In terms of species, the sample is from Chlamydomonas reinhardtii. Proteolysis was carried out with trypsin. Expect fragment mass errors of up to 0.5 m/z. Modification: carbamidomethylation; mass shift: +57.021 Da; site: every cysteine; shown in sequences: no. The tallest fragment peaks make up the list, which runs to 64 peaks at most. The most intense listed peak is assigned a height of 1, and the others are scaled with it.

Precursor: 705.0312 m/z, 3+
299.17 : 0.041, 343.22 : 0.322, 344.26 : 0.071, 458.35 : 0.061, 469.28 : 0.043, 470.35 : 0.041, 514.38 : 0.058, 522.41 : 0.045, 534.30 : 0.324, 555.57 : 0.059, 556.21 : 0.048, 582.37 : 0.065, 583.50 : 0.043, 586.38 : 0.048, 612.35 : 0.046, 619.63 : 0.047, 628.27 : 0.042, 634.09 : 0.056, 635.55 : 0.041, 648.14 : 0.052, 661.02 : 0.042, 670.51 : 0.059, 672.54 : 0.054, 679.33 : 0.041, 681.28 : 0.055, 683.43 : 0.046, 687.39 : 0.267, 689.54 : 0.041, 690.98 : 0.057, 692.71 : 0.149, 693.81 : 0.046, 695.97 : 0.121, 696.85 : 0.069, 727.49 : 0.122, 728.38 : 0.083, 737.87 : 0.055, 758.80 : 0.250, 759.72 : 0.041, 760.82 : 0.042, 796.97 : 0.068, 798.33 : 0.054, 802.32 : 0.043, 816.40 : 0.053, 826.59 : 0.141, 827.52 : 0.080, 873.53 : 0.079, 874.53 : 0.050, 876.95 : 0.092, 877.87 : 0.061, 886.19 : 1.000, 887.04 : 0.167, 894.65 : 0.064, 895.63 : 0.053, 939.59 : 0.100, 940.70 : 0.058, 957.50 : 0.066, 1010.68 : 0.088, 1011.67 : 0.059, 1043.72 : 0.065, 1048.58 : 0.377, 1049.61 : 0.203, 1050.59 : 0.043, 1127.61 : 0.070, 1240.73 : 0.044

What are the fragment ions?
  343.22 y3
  458.35 y4
  586.38 y5
  687.39 y6
  873.53 y7
  1043.72 y9
  679.33 y13^2
  628.27 b6
  957.50 b10
  1127.61 b12
  1240.73 b13
  886.19 b17^2
  469.28 b4-NH3
  876.95 b17-H2O^2
  874.53 y7 isotope

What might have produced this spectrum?
RAEEAAQGSGLGLWTKDPAR
Estimated probability: 99%

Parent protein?
Uncharacterized protein (CHLRE_11g477850v5, A0A2K3D8G2), residues 130 to 149.

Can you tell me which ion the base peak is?
The ion b17^2 accounts for m/z 886.19: the first 17 residues (RAEEAAQGSGLGLWTKD), charge 2+.

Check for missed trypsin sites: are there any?
2, C-terminal to R1 and K16.

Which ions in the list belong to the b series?
b6, b10, b12, b13 and b17.